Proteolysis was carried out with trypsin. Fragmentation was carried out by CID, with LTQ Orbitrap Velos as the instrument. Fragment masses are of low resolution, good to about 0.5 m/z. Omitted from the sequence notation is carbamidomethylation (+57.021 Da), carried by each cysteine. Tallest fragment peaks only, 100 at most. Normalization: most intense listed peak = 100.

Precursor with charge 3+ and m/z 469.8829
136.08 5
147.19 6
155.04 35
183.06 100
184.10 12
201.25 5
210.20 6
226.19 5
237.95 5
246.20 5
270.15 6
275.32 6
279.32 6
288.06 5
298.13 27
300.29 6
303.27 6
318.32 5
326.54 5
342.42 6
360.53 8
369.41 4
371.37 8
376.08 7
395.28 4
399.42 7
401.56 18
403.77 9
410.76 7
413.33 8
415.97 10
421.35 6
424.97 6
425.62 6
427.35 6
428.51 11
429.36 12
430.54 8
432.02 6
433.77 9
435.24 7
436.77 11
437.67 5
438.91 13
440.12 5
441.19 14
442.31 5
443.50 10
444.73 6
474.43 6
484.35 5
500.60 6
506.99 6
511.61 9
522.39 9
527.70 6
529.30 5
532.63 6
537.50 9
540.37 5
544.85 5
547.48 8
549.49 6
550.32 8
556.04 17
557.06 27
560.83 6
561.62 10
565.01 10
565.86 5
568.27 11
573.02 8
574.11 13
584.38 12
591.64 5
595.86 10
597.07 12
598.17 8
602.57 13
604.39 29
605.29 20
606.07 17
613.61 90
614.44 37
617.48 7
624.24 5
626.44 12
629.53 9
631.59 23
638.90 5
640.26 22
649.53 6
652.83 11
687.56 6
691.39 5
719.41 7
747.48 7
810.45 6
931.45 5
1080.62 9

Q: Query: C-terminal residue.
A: Lysine, symbol K.

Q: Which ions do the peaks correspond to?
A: [(631.59, "b12(2+)"), (401.56, "b7(2+)"), (626.44, "y12(2+)"), (403.77, "y8(2+)"), (511.61, "y10(2+)"), (550.32, "b10-18(2+)"), (360.53, "y7(2+)"), (719.41, "y7"), (147.19, "y1")]

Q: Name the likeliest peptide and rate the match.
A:
1. RDDSQSLADESGK, 95%